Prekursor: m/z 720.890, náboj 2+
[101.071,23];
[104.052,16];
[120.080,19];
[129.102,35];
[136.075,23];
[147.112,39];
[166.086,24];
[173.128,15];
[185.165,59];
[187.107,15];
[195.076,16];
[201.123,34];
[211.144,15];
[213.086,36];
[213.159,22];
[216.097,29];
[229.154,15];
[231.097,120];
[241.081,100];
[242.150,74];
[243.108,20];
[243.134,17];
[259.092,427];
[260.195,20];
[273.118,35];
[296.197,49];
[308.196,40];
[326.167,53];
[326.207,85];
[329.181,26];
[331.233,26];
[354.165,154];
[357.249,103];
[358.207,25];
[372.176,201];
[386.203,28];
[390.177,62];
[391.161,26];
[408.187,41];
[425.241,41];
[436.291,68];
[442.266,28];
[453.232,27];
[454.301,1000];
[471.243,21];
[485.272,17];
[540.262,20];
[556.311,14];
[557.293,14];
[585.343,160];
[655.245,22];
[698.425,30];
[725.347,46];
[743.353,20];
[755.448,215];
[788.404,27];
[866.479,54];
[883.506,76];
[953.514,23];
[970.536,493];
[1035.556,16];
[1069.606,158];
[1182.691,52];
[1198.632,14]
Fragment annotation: y1 +K (147.112), y2 +L (260.195), y3 +P (357.249), y4 +P (454.301), y5 +M (585.343), y6 +I (698.425), y7 +G (755.448), y8 +Q (883.506), y9 +S (970.536), y10 +V (1069.606), y11 +L (1182.691), b2 +EE (259.092), b3 +L (372.176), b4 +V (471.243), b7 +SQG (743.353), y1-18 (129.102), y4-18 (436.291), y8-17 (866.479), y9-17 (953.514), b2-18 (241.081), b3-18 (354.165), b4-18 (453.232), b5-18 (540.262), b7-18 (725.347), a2 (231.097), LV-28 internal (185.165), VS internal (187.107), PL internal (211.144), LV internal (213.159), SQ internal (216.097), EL internal (243.134), SQG internal (273.118), PPL internal (308.196), SQGI internal (386.203), Q immonium (101.071), M immonium (104.052)
Shortlist:
* EELVSQGIMPPLK	very high
Explained intensity: 82% | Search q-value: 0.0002

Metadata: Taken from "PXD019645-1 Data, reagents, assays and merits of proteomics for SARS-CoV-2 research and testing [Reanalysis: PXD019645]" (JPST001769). Enzyme used for proteolysis: trypsin. The mass spectrometer was Orbitrap Fusion Lumos.